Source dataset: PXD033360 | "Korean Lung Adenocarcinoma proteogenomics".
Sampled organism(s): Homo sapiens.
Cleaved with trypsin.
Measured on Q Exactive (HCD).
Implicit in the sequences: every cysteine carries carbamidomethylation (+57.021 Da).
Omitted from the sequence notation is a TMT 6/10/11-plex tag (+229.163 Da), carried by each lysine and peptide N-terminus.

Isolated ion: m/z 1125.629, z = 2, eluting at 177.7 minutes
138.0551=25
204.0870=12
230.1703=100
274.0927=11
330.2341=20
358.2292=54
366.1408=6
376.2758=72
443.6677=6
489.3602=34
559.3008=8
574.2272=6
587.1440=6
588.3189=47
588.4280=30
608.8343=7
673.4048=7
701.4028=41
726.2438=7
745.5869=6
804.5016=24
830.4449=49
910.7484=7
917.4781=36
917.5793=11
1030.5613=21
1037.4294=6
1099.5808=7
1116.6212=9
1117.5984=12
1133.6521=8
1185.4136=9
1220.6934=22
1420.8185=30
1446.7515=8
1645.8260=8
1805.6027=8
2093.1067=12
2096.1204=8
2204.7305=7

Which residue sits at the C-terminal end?
Lysine (K).

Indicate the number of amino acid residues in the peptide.
A total of 16 residues.

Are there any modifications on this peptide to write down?
No.

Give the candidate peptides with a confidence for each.
QTELESLSSELSEVLK [firm, 99%]

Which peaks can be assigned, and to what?
376.2758 (y(1)), 489.3602 (y(2)), 588.4280 (y(3)), 804.5016 (y(5)), 917.5793 (y(6)), 1133.6521 (y(8)), 1220.6934 (y(9)), 1420.8185 (y(11)), 358.2292 (b(1)), 588.3189 (b(3)), 701.4028 (b(4)), 830.4449 (b(5)), 917.4781 (b(6)), 1030.5613 (b(7)), 1117.5984 (b(8)), 1446.7515 (b(11)), 1099.5808 (b(8)-H2O), 330.2341 (a(1)), 673.4048 (a(4)), 1116.6212 (p-H2O^2), 230.1703 (tag ion)

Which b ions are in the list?
b1, b3, b4, b5, b6, b7, b8 and b11.

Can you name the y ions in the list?
y1, y2, y3, y5, y6, y8, y9 and y11.

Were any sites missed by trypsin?
No.

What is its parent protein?
Golgin subfamily A member 4 (GOLGA4, Q13439), residues 683 to 698.